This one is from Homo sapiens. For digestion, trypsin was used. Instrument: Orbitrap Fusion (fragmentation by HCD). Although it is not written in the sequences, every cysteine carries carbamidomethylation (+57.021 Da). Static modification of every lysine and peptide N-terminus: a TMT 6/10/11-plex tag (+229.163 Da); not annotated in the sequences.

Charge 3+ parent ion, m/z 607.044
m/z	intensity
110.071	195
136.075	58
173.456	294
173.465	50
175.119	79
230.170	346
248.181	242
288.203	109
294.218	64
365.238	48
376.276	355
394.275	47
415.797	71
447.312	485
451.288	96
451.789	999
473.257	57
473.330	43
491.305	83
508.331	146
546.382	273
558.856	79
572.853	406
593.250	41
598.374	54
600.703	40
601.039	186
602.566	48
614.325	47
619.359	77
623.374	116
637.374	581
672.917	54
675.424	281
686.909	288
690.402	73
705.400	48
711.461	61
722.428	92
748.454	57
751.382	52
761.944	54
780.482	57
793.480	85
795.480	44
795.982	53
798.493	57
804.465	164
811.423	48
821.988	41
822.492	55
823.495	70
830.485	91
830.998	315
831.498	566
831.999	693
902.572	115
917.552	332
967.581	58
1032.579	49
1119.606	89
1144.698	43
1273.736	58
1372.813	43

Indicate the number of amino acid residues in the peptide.
Residues: 10.

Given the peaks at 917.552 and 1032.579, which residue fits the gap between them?
A gap of 115.027 fits aspartate (D), residue mass 115.027.

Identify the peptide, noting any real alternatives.
KLSDLEEVAK, probability 0.99

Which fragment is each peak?
376.28 y1 | 447.31 y2 | 546.38 y3 | 675.42 y4 | 804.47 y5 | 917.55 y6 | 1032.58 y7 | 1119.61 y8 | 294.22 b1++ | 394.28 b3++ | 902.57 b4 | 451.79 b4++ | 508.33 b5++ | 1144.70 b6 | 572.85 b6++ | 1273.74 b7 | 637.37 b7++ | 1372.81 b8 | 686.91 b8++ | 722.43 b9++ | 601.04 parent-H2O+++ | 230.17 tag ion

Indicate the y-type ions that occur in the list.
y1, y2, y3, y4, y5, y6, y7 and y8.

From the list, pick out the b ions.
b1, b3, b4, b5, b6, b7, b8 and b9.

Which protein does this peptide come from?
Cilia- and flagella-associated protein 45 (CFAP45, Q9UL16), residues 161 to 170.